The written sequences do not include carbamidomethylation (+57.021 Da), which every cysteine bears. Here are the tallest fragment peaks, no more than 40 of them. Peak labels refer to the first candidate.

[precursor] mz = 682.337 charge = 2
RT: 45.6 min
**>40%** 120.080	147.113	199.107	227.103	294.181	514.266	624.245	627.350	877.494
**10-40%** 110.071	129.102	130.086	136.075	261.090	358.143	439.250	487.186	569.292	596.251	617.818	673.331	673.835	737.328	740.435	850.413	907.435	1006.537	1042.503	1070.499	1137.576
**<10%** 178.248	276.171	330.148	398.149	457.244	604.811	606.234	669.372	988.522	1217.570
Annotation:
m/z 120.080: imm F
m/z 129.102: y1-H2O
m/z 130.086: y1-NH3
m/z 136.075: imm Y
m/z 147.113: y1
m/z 261.090: internal-ME
m/z 276.171: y2-H2O
m/z 294.181: y2
m/z 457.244: y3
m/z 514.266: y4
m/z 606.234: b5-H2O
m/z 617.818: y10 2+
m/z 624.245: b5
m/z 627.350: y5
m/z 673.331: prec-H2O 2+
m/z 673.835: prec-NH3 2+
m/z 737.328: b6
m/z 740.435: y6
m/z 850.413: b7
m/z 907.435: b8
m/z 1042.503: a9
m/z 1070.499: b9
m/z 1217.570: b10
What it could be: {"EAMEYILGYFK": "99%"}
Formula: C65H94N12O18S
Cleavages seen: 7 of 10
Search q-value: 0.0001
Order taken from the database: A2-Y5

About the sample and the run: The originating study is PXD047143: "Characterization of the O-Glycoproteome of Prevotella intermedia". Source species: Prevotella intermedia ATCC 25611 = DSM 20706. Sample conditions: strain: ATCC 25611. The sample was digested using trypsin. The spectra were recorded on Orbitrap Fusion Lumos.